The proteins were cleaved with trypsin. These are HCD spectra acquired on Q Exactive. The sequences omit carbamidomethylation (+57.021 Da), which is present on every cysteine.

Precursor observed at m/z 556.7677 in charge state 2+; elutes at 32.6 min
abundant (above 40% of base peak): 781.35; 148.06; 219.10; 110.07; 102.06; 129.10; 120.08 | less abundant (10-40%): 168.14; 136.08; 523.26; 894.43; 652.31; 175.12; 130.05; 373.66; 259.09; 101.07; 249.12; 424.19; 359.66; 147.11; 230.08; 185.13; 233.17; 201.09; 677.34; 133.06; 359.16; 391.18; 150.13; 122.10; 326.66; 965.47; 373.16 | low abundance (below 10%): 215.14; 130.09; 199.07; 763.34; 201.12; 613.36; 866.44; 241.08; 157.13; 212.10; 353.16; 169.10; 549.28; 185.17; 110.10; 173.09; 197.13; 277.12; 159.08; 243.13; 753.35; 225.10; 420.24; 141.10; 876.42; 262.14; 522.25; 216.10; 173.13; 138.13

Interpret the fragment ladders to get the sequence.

The precursor ion at m/z 556.7677 carries charge 2+, so its neutral mass is 1111.521 Da.

The b series is read from the N-terminus and starts from a proton (1.007):
b2 225.10: +224.09 = possibly H + S
b3 353.16: +128.06 = Q
b4 424.19: +71.03 = A
b5 523.26: +99.07 = V
b6 652.31: +129.05 = E
b7 781.35: +129.04 = E
b8 894.43: +113.08 = L/I
b9 965.47: +71.04 = A
Taking water and the last b ion from MH+ leaves 129.05 = E

That gives (224.09 Da)QAVEELAE; these steps do not settle the rest. Mass does not tell L from I, so L stands for either.

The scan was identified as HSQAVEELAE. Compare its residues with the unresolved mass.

224.09 Da is HS, whose residues add up to 224.091.
Its calculated mass is 1111.515 Da, and the precursor gives 1111.521.

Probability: 99%
Matched peaks:
y(1)	148.06
y(2)	219.10
b(2)	225.10
b(3)	353.16
b(4)	424.19
b(5)	523.26
b(5) 2+	262.14
b(6)	652.31
b(6) 2+	326.66
b(7)	781.35
b(7) 2+	391.18
b(8)	894.43
b(9)	965.47
y(1)-H2O	130.05
y(2)-H2O	201.09
b(7)-H2O	763.34
b(8)-H2O	876.42
a(7)	753.35
a(8)	866.44
int(LA-CO)	157.13
int(LA)	185.13
int(EL-CO)	215.14
int(SQ)	216.10
int(EE-H2O)	241.08
int(EL)	243.13
int(EE)	259.09
Q immonium	101.07
E immonium	102.06
H immonium	110.07